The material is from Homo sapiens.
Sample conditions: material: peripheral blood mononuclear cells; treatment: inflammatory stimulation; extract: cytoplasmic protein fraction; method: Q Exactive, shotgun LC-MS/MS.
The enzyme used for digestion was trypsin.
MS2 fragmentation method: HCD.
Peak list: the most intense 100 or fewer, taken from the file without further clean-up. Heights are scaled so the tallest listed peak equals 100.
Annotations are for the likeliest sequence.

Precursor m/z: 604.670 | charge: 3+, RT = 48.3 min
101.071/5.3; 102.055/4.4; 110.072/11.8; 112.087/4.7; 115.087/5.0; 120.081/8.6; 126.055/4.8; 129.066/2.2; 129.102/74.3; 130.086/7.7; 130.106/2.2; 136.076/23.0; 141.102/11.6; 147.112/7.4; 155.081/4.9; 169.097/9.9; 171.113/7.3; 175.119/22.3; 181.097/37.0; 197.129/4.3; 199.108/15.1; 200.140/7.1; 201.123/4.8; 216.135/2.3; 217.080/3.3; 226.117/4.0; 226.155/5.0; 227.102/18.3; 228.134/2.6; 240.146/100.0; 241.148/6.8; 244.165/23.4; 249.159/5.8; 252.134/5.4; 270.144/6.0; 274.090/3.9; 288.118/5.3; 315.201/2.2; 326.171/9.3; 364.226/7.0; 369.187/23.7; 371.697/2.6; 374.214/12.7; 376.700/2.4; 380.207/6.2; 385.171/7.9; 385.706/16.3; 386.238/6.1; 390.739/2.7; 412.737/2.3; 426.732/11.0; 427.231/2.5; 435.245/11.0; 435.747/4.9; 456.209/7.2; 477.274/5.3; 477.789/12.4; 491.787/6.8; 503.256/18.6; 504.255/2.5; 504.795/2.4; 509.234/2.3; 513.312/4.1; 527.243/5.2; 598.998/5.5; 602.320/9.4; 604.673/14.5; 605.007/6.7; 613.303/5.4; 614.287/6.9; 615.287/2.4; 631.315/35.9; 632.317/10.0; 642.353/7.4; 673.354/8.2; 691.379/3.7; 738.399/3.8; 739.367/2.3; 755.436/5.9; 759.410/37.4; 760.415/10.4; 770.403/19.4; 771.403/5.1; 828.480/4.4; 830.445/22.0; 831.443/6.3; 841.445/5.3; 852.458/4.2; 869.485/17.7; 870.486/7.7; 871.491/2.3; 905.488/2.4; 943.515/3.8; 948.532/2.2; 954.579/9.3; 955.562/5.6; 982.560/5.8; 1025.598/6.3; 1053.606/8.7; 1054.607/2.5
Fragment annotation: y1 at 175.119; y3 at 374.214; y4 at 503.256; y4++ at 252.134; y5 at 631.315; y6 at 759.410; y6++ at 380.207; y7 at 830.445; y8 at 943.515; b4 at 513.312; b5 at 642.353; b6 at 755.436; b7 at 869.485; b7++ at 435.245; b8 at 982.560; b8++ at 491.787; b9 at 1053.606; y5-H2O at 613.303; y5-NH3 at 614.287; y6-NH3++ at 371.697; b7-NH3 at 852.458; b7-NH3++ at 426.732; precursor-NH3+++ at 598.998; precursor+++ at 604.673; immonium Q at 101.071; immonium E at 102.055; immonium R-NH3 at 112.087; b7-NH3++ M+1 at 427.231; b7++ M+1 at 435.747; y4 M+1 at 504.255; precursor+++ M+1 at 605.007; y5-NH3 M+1 at 615.287; y5 M+1 at 632.317; y6 M+1 at 760.415; y7 M+1 at 831.443; b7 M+1 at 870.486; b7 M+2 at 871.491; b9 M+1 at 1054.607
Leading candidate: KLRDEINLAKQEAQR
ID confidence: 0.90
Elemental formula: C76H134N26O25; Theoretical neutral mass: 1811.0013 Da; Intensity explained: 36%; Bond coverage: 10 of 14; From protein: Stromal interaction molecule 1 (STIM1, Q13586); Taxon: Homo sapiens; Measured neutral mass: 1810.988 Da; Stretches of unproven order: K1-D4, A13-Q14